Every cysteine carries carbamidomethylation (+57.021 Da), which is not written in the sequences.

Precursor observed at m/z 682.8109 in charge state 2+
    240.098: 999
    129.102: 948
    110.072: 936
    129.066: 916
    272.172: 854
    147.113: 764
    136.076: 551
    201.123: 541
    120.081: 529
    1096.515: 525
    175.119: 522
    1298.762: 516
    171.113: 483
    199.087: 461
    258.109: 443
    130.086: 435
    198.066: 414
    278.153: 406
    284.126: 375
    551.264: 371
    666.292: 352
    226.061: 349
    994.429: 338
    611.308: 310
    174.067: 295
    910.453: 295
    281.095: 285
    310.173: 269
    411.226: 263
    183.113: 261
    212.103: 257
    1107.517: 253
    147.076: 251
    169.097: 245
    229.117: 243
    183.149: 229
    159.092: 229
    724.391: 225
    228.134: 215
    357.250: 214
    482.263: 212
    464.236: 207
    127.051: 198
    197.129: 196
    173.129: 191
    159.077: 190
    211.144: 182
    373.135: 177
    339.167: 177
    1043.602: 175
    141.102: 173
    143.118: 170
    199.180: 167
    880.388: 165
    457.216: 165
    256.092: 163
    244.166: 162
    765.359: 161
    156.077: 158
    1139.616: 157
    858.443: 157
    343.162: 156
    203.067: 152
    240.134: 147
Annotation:
| m/z | ion |
|---|---|
| 147.113 | y(1) |
| 278.153 | y(2) |
| 464.236 | y(3) |
| 551.264 | y(4) |
| 666.292 | y(5) |
| 765.359 | y(6) |
| 880.388 | y(7) |
| 994.429 | y(8) |
| 1107.517 | y(9) |
| 258.109 | b(2) |
| 129.102 | y(1)-H2O |
| 130.086 | y(1)-NH3 |
| 240.098 | b(2)-H2O |
| 343.162 | int LND |
| 159.092 | imm(W) |
Likeliest peptide: EQLNDVDSWMK
Confidence: 99%
Mods: none
Precursor mass error: -0.4 ppm
Matched intensity: 29%
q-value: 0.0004
Order not shown by the fragments: E1-Q2

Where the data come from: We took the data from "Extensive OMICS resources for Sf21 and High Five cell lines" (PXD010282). Organisms in this study: Spodoptera frugiperda and Trichoplusia ni. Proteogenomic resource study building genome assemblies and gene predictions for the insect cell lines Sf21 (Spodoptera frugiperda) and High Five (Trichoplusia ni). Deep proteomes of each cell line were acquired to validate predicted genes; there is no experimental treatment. Conditions of this sample: strain: Sf21; material: cells; extract: tryptic peptides, high pH reversed-phase prefractionated; method: MaxQuant Andromeda peak list, HCD FTMS. Protease used: trypsin. The peak lists were processed by MaxQuant, which moves fragments of known charge to their 1+ m/z.